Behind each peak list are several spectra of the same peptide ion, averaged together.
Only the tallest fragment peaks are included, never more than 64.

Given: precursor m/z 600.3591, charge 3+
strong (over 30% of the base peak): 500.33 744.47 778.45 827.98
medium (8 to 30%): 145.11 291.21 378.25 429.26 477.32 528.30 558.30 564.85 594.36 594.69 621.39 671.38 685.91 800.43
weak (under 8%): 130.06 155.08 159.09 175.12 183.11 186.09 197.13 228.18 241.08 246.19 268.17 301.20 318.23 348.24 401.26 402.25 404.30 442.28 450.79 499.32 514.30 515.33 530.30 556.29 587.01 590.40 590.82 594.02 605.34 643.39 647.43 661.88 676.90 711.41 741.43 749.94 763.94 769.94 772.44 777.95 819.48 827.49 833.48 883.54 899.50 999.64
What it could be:
#1 [+144.1021]-VGQEIEVRPGIVSK[+144.1021]	0.99
Modified residues: an iTRAQ 4-plex tag on the N-terminus and an iTRAQ 4-plex tag on K14; Chemical formula: C74[13C]6H139N21[15N]2O23; Share of listed intensity explained: 79%; Bond coverage: 13 of 13; Residues the ladder does not order: none
Fragment assignments:
145.11,intact tag
155.08,int(PG)
186.09,int(GQ)
268.17,int(PGI)
291.21,y1
301.20,b2
378.25,y2
401.26,a3
429.26,b3
442.28,y7-NH3^2+
450.79,y7^2+
477.32,y3
500.33,y8^2+
528.30,b8^2+
530.30,a4
558.30,b4
564.85,y9^2+
590.40,y4
594.36,precursor-H2O^3+
594.69,precursor-NH3^3+
605.34,b10^2+
621.39,y10^2+
643.39,a5
647.43,y5
661.88,b11^2+
671.38,b5
676.90,y11-H2O^2+
685.91,y11^2+
711.41,b12^2+
741.43,y12-NH3^2+
744.47,y6
749.94,y12^2+
769.94,y13-NH3^2+
772.44,a6
778.45,y13^2+
800.43,b6
883.54,y7-NH3
899.50,b7
999.64,y8

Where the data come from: Species: Plasmodium falciparum. Peptide fragmentation: HCD.